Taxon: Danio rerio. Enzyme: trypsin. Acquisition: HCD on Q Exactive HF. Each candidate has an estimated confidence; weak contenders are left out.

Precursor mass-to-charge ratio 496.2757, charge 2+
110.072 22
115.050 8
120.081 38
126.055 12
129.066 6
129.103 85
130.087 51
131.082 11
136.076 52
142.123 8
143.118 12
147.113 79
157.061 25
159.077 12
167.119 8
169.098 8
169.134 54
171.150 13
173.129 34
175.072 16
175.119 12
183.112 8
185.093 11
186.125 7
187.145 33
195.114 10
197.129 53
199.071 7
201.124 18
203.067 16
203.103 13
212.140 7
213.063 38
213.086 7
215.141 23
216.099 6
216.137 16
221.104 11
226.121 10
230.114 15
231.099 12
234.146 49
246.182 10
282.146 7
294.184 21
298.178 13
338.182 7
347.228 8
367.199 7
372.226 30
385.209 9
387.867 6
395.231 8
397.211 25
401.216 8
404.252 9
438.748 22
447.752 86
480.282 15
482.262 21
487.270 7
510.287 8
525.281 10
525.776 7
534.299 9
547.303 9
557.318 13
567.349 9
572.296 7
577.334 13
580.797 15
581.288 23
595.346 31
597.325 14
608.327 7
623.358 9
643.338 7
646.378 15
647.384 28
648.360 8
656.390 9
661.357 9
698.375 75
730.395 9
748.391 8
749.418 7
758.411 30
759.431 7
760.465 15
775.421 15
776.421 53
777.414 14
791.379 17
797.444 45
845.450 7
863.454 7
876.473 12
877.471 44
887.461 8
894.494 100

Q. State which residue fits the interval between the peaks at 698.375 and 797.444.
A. The distance between the peaks is 99.069, which fits the residue mass of valine (V), 99.068.

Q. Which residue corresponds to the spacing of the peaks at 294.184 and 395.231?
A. A residue mass of 101.048, that of threonine (T), matches the observed gap of 101.047.

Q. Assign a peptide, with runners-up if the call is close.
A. PPVTSIYSK
Confidence: 99%

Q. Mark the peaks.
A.
| m/z | ion |
|---|---|
| 147.11 | y1 |
| 234.15 | y2 |
| 397.21 | y3 |
| 597.33 | y5 |
| 698.38 | y6 |
| 797.44 | y7 |
| 894.49 | y8 |
| 447.75 | y8++ |
| 195.11 | b2 |
| 294.18 | b3 |
| 395.23 | b4 |
| 482.26 | b5 |
| 595.35 | b6 |
| 758.41 | b7 |
| 845.45 | b8 |
| 129.10 | y1-H2O |
| 130.09 | y1-NH3 |
| 216.14 | y2-H2O |
| 877.47 | y8-NH3 |
| 438.75 | y8-H2O++ |
| 577.33 | b6-H2O |
| 167.12 | a2 |
| 567.35 | a6 |
| 487.27 | p-H2O++ |
| 169.13 | PV-CO internal |
| 173.13 | VT-CO internal |
| 183.11 | VT-H2O internal |
| 197.13 | PV internal |
| 201.12 | VT internal |
| 298.18 | PVT internal |
| 385.21 | PVTS internal |
| 661.36 | PVTSIY internal |
| 136.08 | imm Y |

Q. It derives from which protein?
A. Si:busm1-266f07.2 protein (mhc2daa, Q4KM20), residues 103 to 111.